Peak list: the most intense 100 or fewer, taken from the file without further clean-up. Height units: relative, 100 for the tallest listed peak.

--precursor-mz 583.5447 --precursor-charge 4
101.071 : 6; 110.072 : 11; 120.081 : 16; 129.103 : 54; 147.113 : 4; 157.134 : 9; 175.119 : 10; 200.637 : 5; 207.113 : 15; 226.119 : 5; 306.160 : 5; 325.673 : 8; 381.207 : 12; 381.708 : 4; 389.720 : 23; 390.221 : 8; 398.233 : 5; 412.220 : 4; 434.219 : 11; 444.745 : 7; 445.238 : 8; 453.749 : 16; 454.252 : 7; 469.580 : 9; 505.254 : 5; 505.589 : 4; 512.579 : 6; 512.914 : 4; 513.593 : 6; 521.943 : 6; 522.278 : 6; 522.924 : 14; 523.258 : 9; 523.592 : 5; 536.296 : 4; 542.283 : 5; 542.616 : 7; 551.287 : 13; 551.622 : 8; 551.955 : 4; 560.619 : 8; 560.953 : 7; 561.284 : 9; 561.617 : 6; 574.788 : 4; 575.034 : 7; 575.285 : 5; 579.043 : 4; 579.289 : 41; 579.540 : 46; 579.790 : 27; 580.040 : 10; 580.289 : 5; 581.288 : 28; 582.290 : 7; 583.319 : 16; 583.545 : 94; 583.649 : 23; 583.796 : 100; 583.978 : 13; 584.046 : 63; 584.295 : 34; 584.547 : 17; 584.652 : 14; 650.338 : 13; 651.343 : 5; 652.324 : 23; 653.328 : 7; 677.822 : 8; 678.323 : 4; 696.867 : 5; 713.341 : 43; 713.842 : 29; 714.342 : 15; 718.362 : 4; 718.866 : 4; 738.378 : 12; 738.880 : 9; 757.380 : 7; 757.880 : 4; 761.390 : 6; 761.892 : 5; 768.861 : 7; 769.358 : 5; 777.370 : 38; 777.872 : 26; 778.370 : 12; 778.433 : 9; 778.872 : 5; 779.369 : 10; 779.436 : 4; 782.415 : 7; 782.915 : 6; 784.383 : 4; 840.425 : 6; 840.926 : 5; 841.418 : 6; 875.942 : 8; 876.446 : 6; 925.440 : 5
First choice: HREINKQATRGDC(+57.02)LAFQMR
Probability: 0.99
Molecular formula: C96H159N35O29S2
Calculated monoisotopic mass: 2330.1484 Da
Precursor mass error: +0.5 ppm
Backbone bonds with an ion: 12 of 18
Residues the ladder does not order: H1-I4, T9-D12
Explained peaks:
101.07 imm(Q)
110.07 imm(H)
120.08 imm(F)
175.12 y1
306.16 y2
325.67 b5++
381.21 b6-NH3++
381.71 b6-NH3++ isotope
389.72 b6++
390.22 b6++ isotope
434.22 y3
444.75 b7-H2O++
445.24 b7-NH3++
453.75 b7++
454.25 b7++ isotope
469.58 b12+++
522.92 b13+++
523.26 b13+++ isotope
523.59 b13+++ 2nd isotope
536.30 b4
560.62 b14+++
560.95 b14+++ isotope
561.28 y14+++
561.62 y14+++ isotope
579.04 parent-H2O++++
579.29 parent-NH3++++
579.54 parent-NH3++++ isotope
579.79 parent-NH3++++ 2nd isotope
580.04 parent-NH3++++ 3rd isotope
581.29 y4
582.29 y4 isotope
583.55 parent++++
583.80 parent++++ isotope
584.05 parent++++ 2nd isotope
584.30 parent++++ 3rd isotope
650.34 b5
651.34 b5 isotope
652.32 y5
653.33 y5 isotope
677.82 y11++
678.32 y11++ isotope
713.34 y12++
713.84 y12++ isotope
714.34 y12++ 2nd isotope
768.86 y13-NH3++
769.36 y13-NH3++ isotope
777.37 y13++
777.87 y13++ isotope
778.37 y13++ 2nd isotope
778.43 b6
778.87 y13++ 3rd isotope
779.44 b6 isotope
840.43 b14++
840.93 b14++ isotope
875.94 b15++
876.45 b15++ isotope
925.44 y7

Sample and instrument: Material from Homo sapiens was analysed. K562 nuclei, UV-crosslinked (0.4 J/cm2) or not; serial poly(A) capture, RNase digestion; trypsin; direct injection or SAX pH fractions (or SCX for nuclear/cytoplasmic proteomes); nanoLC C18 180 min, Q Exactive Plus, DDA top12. Recorded for this sample: strain: K562; material: cytoplasmic fraction; extract: total protein; method: nanoLC-MS/MS Q Exactive Plus, data-dependent; fraction: unfractionated. For digestion, trypsin was used. Fragmentation mode: HCD.